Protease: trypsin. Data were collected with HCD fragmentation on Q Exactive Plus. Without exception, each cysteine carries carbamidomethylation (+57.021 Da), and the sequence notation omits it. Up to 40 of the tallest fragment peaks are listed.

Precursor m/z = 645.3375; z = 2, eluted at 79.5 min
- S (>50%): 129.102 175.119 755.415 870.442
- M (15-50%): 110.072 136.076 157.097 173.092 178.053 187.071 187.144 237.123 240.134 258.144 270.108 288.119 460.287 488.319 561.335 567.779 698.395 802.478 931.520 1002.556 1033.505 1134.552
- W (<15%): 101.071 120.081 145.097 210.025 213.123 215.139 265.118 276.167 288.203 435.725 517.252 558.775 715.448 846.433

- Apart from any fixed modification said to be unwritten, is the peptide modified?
  None.

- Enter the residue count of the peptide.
  The peptide is 12 residues long.

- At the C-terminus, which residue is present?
  R, that is, arginine.

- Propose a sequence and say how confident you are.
  ADTAESSLNIIR - almost certain

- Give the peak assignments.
  y1+	175.119
b2+	187.071
b3-H2O+	270.108
b3+	288.119
y2+	288.203
y6+	715.448
y7+	802.478
y8+	931.520
y9+	1002.556